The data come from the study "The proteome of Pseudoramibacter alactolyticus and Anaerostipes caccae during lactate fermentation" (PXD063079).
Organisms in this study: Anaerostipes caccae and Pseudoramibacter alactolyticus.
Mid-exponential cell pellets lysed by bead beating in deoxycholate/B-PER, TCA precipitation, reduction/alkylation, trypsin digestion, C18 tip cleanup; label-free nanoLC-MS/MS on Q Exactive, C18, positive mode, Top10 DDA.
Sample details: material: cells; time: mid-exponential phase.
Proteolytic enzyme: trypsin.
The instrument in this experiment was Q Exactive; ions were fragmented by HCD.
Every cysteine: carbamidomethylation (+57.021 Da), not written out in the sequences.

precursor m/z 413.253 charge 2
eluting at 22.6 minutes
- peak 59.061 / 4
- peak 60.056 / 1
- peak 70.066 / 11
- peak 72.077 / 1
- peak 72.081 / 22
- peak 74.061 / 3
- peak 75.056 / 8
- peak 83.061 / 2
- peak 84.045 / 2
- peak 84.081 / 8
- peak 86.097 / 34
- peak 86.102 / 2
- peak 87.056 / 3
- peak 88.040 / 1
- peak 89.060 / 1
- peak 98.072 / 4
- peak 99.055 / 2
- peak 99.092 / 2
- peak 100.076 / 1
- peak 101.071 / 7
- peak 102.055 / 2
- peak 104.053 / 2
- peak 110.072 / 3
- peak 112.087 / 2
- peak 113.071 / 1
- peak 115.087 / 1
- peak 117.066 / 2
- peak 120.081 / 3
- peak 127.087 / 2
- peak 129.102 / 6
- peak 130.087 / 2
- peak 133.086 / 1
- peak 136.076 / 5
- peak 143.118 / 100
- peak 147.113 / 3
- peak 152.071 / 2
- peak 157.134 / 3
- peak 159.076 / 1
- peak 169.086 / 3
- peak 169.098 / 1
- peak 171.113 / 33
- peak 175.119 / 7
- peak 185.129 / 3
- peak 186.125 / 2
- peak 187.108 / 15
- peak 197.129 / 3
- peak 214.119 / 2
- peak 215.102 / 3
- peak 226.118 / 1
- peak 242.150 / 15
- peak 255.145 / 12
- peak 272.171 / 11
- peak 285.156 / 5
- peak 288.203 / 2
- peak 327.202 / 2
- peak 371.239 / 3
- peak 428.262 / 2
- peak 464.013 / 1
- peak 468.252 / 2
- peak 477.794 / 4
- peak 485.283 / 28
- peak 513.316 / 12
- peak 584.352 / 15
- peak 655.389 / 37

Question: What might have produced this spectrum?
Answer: GIAVNVPR
Est. probability: 0.99
Lower-ranked matches: none

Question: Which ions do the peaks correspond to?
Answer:
* 70.066 = immonium P
* 72.081 = immonium V
* 86.097 = immonium L/I
* 87.056 = immonium N
* 112.087 = immonium R-NH3
* 143.118 = a2+
* 157.134 = int(IA-CO)
* 171.113 = b2+
* 175.119 = y1+
* 185.129 = int(IA)
* 186.125 = int(VN-CO)
* 197.129 = int(VP)
* 214.119 = int(VN)
* 242.150 = b3+
* 255.145 = y2-NH3+
* 272.171 = y2+
* 285.156 = int(AVN)
* 371.239 = y3+
* 468.252 = y4-NH3+
* 485.283 = y4+
* 584.352 = y5+
* 655.389 = y6+